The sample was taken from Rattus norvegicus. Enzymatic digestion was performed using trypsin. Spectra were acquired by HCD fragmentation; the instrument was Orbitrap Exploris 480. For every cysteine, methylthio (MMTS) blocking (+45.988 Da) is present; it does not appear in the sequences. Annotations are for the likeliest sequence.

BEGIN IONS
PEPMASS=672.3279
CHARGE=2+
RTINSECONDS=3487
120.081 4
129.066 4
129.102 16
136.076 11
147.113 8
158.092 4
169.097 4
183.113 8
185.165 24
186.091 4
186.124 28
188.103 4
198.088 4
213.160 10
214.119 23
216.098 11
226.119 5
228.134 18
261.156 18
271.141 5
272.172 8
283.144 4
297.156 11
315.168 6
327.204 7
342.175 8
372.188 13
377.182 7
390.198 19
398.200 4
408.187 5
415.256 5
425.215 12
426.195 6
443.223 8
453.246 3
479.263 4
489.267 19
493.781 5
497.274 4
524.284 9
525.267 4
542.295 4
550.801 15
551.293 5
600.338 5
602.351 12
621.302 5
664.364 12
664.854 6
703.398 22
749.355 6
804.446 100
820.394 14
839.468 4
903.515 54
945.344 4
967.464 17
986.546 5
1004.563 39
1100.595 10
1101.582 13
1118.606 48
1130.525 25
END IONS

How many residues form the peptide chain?
It has 11 residues.

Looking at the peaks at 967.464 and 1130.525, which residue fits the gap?
Taking the difference yields 163.061, in agreement with tyrosine (Y), residue mass 163.063.

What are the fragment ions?
y2 +PR 272.172
y5 +YGE 621.302
y6 +Q 749.355
y7 +A 820.394
y8 +F 967.464
y9 +Y 1130.525
b2 +NV 214.119
b3 +Y 377.182
y1-NH3 158.092
a2 186.124
immonium F 120.081
immonium Y 136.076

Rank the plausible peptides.
  NVYFAQYGEPR - firm, 99%

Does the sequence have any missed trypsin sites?
Missed cleavages: none.

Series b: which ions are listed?
b2 and b3.

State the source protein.
Divergent protein kinase domain 2A (Dipk2a, A0A0G2K1M5), residues 90 to 100.